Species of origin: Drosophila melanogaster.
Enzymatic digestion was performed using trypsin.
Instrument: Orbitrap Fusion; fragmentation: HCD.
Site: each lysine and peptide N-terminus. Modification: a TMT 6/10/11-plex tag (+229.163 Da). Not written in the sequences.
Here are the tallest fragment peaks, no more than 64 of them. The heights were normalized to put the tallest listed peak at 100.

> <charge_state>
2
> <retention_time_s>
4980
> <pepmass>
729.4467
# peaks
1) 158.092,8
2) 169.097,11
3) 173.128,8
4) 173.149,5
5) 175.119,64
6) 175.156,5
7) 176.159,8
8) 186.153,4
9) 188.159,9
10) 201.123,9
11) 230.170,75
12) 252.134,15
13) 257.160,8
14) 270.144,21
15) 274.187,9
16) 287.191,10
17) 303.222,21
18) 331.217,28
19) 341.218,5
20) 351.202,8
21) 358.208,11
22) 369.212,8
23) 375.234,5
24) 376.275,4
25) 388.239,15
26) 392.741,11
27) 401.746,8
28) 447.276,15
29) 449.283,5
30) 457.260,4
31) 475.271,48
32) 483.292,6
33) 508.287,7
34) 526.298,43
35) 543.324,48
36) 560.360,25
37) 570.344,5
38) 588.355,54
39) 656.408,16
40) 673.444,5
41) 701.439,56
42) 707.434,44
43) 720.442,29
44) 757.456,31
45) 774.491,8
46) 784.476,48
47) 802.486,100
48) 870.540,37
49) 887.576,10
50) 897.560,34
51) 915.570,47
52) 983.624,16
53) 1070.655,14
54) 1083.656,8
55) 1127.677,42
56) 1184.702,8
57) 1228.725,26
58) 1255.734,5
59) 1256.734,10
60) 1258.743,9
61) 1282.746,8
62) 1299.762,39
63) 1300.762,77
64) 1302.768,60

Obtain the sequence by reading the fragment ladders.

Precursor m/z 729.4467, charge 2+, neutral mass 1456.879 Da.

Start at 19.018 (water plus a proton) and follow the y series from the C-terminus:
y1 175.119: +156.101 = R
y2 274.187: +99.068 = V
y3 375.234: +101.047 = T
y5 543.324: +168.090 = perhaps A + P (order unknown)
y6 656.408: +113.084 = L/I
y7 757.456: +101.048 = T
y8 870.540: +113.084 = L/I
y9 983.624: +113.084 = L/I
y10 1070.655: +87.031 = S
y11 1127.677: +57.022 = G
MH+ minus the last y ion: 330.21 = T with the terminal +229.16

In the b series, reading runs from the N-terminus and begins at a proton (1.007):
b1 331.217: +330.210 = T with the terminal +229.16
b2 388.239: +57.022 = G
b3 475.271: +87.032 = S
b4 588.355: +113.084 = L/I
b5 701.439: +113.084 = L/I
b6 802.486: +101.047 = T
b7 915.570: +113.084 = L/I
b9 1083.656: +168.086 = perhaps A + P (order unknown)
b10 1184.702: +101.046 = T
The whole peptide (MH+ - H2O) lies 255.17 above the last b ion, matching perhaps R + V (order unknown)

So far the sequence reads TGSLLTL<168.086>TVR, with masses in place of the unread parts. Mass does not tell L from I, so L stands for either.

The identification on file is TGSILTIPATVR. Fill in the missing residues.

PA accounts for the 168.086 gap (calc. 168.090).
Calculated mass 1456.882 Da; observed 1456.879 Da.

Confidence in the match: 0.99
Assigned peaks: 175.119 -> y1, 274.187 -> y2, 375.234 -> y3, 543.324 -> y5, 656.408 -> y6, 757.456 -> y7, 870.540 -> y8, 983.624 -> y9, 1070.655 -> y10, 1127.677 -> y11, 331.217 -> b1, 388.239 -> b2, 475.271 -> b3, 588.355 -> b4, 701.439 -> b5, 802.486 -> b6, 915.570 -> b7, 1083.656 -> b9, 1184.702 -> b10, 158.092 -> y1-17, 257.160 -> y2-17, 358.208 -> y3-17, 526.298 -> y5-17, 457.260 -> b3-18, 570.344 -> b4-18, 784.476 -> b6-18, 897.560 -> b7-18, 303.222 -> a1, 447.276 -> a3, 560.360 -> a4, 673.444 -> a5, 774.491 -> a6, 887.576 -> a7, 720.442 -> parent-18^2, 169.097 -> int(PA), 173.128 -> int(SI-28), 201.123 -> int(SI), 252.134 -> int(PAT-18), 270.144 -> int(PAT), 369.212 -> int(PATV), 230.170 -> tag ion